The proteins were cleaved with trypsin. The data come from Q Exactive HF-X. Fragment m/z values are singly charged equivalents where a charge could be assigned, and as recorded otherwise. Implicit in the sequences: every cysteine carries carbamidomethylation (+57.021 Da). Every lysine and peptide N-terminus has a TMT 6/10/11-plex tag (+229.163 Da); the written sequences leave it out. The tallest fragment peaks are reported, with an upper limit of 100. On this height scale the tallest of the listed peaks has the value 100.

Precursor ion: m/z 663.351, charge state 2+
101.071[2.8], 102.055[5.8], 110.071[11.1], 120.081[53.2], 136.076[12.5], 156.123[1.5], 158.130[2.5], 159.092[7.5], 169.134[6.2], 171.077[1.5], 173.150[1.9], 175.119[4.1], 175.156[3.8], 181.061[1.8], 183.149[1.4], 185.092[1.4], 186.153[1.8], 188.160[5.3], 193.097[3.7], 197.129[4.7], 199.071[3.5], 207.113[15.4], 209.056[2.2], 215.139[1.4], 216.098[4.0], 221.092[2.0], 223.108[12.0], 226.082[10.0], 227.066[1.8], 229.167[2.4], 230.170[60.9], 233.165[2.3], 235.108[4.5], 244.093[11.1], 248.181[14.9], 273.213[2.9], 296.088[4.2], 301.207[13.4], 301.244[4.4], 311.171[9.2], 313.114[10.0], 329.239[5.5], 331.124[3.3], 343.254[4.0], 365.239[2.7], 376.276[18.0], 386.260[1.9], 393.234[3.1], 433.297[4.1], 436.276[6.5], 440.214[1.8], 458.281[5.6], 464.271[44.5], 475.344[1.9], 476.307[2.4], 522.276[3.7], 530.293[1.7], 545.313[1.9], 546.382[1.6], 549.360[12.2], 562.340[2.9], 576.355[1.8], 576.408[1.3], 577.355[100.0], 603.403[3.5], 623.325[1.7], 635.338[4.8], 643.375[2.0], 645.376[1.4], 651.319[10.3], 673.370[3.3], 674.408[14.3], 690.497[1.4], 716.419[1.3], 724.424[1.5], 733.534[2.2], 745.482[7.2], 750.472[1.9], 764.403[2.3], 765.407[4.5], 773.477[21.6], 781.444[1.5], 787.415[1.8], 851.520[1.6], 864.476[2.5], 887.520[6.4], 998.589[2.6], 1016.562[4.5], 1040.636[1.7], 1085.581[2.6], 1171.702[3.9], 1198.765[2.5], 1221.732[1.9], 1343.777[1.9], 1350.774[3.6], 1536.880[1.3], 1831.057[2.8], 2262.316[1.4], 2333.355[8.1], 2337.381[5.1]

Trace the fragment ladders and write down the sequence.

The precursor appears at m/z 663.351 with charge 2+; its neutral mass is 1324.687 Da.

b-ion series, N-terminus onward, starting at 1.007 (a proton):
b1 301.207: +300.200 = A with the terminal +229.16
b2 464.271: +163.064 = Y
b3 577.355: +113.084 = L/I
b4 674.408: +97.053 = P
b5 773.477: +99.069 = V
b6 887.520: +114.043 = N
b7 1016.562: +129.042 = E
MH+ - H2O - last b ion: 291.12 = perhaps Q + Y (order unknown)

So far the sequence reads AYLPVNE[291.12 Da], with masses in place of the unread parts. Mass does not tell L from I, so L stands for either.

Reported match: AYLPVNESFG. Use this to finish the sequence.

291.12 = SFG (calculated 291.122)
Total: 1324.687 Da calculated, 1324.687 Da from the precursor.

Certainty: firm, 99%
Peak labels:
E immonium	102.055
F immonium	120.081
Y immonium	136.076
internal PV-28	169.134
internal PV	197.129
internal SF-28	207.113
internal NE-28	216.098
y2	223.108
internal NE-18	226.082
intact tag	230.170
internal SF	235.108
internal NE	244.093
a1	273.213
b1	301.207
internal PVN	311.171
internal NES-18	313.114
internal NES	331.124
a2	436.276
internal PVNE	440.214
b2	464.271
a3	549.360
b3	577.355
b4	674.408
a5	745.482
b5	773.477
b6	887.520
b7	1016.562
b8-18	1085.581